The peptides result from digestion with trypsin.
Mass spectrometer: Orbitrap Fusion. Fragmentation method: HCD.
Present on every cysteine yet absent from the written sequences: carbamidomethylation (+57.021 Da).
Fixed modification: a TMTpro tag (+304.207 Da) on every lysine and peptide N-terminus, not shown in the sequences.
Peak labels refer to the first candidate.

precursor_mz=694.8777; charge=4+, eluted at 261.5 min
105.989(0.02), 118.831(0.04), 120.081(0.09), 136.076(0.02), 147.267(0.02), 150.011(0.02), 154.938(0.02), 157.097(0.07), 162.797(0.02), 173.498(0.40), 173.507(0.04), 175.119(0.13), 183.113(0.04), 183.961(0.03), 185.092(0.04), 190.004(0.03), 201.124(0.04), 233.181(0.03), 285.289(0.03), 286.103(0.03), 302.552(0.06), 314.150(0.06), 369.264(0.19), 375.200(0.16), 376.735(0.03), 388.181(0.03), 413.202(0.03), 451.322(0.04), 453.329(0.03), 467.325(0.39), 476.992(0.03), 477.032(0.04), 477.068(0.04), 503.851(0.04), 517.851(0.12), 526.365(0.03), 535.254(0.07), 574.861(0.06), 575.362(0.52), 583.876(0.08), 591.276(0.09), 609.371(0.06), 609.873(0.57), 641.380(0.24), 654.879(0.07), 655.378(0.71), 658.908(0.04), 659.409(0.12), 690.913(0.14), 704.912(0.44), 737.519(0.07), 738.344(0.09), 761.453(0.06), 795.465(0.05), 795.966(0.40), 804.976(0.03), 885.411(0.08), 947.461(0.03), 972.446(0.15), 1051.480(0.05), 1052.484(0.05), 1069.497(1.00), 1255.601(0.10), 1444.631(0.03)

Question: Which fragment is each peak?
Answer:
ion	m/z
y1	175.119
y3	375.200
y5	591.276
y6	738.344
y7	885.411
y8	972.446
y9	1069.497
y9++	535.254
y11	1255.601
b1	737.519
b1++	369.264
b3++	467.325
b4++	517.851
b5++	575.362
b6++	655.378
b7++	704.912
b8++	761.453
b9++	804.976
y9-H2O	1051.480
b9-H2O++	795.966
internal PS-CO	157.097
internal VT-H2O	183.113
internal PS	185.092
internal VT	201.124
internal PVTD	413.202
imm(F)	120.081
y9-H2O isotope	1052.484

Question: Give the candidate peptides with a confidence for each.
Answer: KPVTDCVISVPSFFTDAER [0.99]

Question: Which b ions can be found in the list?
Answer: b1, b3, b4, b5, b6, b7, b8 and b9.